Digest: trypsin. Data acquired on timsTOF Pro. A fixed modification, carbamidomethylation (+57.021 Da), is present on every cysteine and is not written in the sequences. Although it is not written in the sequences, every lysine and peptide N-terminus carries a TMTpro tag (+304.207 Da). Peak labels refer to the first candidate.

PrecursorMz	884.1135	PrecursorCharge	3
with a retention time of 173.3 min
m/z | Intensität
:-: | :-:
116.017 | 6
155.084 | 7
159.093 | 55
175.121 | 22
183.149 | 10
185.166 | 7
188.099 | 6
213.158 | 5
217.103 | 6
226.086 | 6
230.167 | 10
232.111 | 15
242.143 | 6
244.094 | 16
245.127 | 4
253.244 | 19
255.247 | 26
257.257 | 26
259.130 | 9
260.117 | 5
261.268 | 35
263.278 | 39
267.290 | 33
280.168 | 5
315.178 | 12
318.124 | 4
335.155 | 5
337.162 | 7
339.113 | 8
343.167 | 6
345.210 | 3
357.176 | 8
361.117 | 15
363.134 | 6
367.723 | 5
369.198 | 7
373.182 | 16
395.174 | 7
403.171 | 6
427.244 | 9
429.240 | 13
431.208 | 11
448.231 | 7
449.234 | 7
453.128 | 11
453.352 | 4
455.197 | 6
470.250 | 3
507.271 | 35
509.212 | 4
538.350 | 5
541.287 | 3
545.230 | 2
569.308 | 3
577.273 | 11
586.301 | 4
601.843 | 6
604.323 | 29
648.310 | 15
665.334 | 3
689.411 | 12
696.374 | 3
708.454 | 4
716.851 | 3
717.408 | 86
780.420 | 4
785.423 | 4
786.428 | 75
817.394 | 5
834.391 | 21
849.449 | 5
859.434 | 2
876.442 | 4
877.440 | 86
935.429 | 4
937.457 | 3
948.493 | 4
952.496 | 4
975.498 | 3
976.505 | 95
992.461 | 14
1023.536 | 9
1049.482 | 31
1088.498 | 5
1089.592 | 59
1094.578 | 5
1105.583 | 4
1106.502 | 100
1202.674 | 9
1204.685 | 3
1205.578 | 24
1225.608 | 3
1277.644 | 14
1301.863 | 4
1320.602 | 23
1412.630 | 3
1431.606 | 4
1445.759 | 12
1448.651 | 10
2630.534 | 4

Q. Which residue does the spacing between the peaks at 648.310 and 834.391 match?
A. The gap equals 186.081 and corresponds to tryptophan (W), which has a residue mass of 186.079.

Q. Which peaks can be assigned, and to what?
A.
- y1 +R, 175.121
- y3 +LC, 448.231
- y4 +E, 577.273
- y5 +A, 648.310
- y6 +W, 834.391
- y7 +T, 935.429
- y8 +G, 992.461
- y9 +G, 1049.482
- y10 +G, 1106.502
- y11 +V, 1205.578
- y12 +D, 1320.602
- y13 +Q, 1448.651
- b2 +SD, 507.271
- b3 +P, 604.323
- b4 +L, 717.408
- b5 +C, 877.440
- b6 +V, 976.505
- b7 +L, 1089.592
- b8 +L, 1202.674
- b10 +QD, 1445.759
- y2-NH3, 318.124
- y3-NH3, 431.208
- y10-H2O, 1088.498
- b5-H2O, 859.434
- a4, 689.411
- a5, 849.449
- internal VL-CO, 185.166
- internal VL, 213.158
- internal QD, 244.094
- internal LQD, 357.176
- immonium W, 159.093

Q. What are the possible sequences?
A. SDPLCVLLQDVGGGTWAELCR - 0.99

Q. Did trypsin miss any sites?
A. No, none.

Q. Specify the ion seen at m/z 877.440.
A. The peak at m/z 877.440 is b5: the first 5 residues (SDPLC), charge 1+.